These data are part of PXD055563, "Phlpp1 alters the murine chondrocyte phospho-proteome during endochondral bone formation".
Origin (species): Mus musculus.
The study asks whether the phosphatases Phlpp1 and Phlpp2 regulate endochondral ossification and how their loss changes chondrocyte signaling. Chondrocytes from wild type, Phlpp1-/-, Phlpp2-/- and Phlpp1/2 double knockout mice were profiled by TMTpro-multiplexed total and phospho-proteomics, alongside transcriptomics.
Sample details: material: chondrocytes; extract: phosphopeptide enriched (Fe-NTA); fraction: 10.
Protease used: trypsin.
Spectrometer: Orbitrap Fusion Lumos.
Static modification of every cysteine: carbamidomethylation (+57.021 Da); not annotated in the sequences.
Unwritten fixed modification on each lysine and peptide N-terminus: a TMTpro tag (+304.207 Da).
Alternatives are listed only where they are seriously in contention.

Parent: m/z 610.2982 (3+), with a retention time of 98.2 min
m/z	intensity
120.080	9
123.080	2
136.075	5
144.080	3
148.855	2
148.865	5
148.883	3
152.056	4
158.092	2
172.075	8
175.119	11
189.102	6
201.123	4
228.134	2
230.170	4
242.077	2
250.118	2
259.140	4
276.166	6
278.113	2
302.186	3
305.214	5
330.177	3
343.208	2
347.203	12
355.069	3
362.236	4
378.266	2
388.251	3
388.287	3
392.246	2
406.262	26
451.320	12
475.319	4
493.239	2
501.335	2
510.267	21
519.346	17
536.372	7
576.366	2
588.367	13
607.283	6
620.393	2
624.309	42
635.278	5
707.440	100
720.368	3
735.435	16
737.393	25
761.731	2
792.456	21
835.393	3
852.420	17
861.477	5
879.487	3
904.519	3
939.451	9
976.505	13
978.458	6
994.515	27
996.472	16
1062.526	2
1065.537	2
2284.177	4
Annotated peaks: y1 +R at 175.119, y2 +T at 276.166, y3 +A at 347.203, y4 +Y at 510.267, y5 +N at 624.309, y6 +L at 737.393, y7 +D at 852.420, y8 +S at 939.451, y9 +G at 996.472, b1 +T at 406.262, b2 +L at 519.346, y1-NH3 at 158.092, y2-NH3 at 259.140, y3-NH3 at 330.177, y4-NH3 at 493.239, y5-NH3 at 607.283, y6-NH3 at 720.368, y7-NH3 at 835.393, y9-H2O at 978.458, b2-H2O at 501.335, b3-H3PO4 at 588.367, b4-H3PO4 at 735.435, b5-H3PO4 at 792.456, b6-H3PO4 at 879.487, b7-H3PO4 at 994.515, a1 at 378.266, int LN at 228.134, int NY-CO at 250.118, int NY at 278.113, immonium F at 120.080, immonium Y at 136.075, tag ion at 305.214
Top hit: TLS[Phospho]FGSDLNYATR - 99%
Molecular formula: C71[13C]7H123N18[15N]2O28P
Calculated mass: 1827.8729 Da
Precursor mass error: -0.1 ppm
Cleavages seen: 11 of 12
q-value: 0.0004